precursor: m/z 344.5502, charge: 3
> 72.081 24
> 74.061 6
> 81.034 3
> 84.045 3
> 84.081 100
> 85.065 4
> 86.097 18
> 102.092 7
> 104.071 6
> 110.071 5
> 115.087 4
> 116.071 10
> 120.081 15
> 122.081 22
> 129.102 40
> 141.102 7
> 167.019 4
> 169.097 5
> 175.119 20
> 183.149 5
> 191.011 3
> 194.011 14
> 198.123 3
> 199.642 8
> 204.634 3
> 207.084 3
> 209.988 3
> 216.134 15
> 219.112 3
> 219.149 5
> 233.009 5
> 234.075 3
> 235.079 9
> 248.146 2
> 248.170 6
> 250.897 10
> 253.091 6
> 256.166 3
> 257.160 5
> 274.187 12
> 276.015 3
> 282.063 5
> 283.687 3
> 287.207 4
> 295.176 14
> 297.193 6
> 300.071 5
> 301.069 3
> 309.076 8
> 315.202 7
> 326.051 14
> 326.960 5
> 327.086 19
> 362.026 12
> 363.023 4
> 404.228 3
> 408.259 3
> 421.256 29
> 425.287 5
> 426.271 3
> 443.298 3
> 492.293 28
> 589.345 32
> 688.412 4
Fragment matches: 72.081: Imm-V | 84.081: Imm-K-NH3 | 120.081: Imm-F | 175.119: y1 | 198.123: b2-H2O | 216.134: b2 | 257.160: y2-NH3 | 274.187: y2 | 295.176: y5^2 | 297.193: b6-H2O^2 | 315.202: internal-SKV | 404.228: y3-NH3 | 421.256: y3 | 425.287: b4-H2O | 426.271: b4-NH3 | 443.298: b4 | 492.293: y4 | 589.345: y5 | 688.412: y6
Hits:
- KSKVPAFVR (confidence 99%)
Chemical formula: C48H82N14O11
Error: +0.0 ppm
Intensity explained: 50%
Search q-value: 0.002
Source protein: Phosphatidylinositol transfer protein beta isoform (PITPNB, P48739)
Residues: 65-73
Organism: Homo sapiens
Order not shown by the fragments: K1-S2

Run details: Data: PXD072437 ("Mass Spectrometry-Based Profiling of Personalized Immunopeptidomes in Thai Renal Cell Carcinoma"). The origin of the sample is Homo sapiens. Sample conditions: material: kidney tumour tissue; clinical group: renal cell carcinoma; extract: HLA class I immunopeptides (W6/32 immunoprecipitation); fraction: 1. These peptides were analyzed without prior protease digestion. Note that the instrument was Q Exactive HF.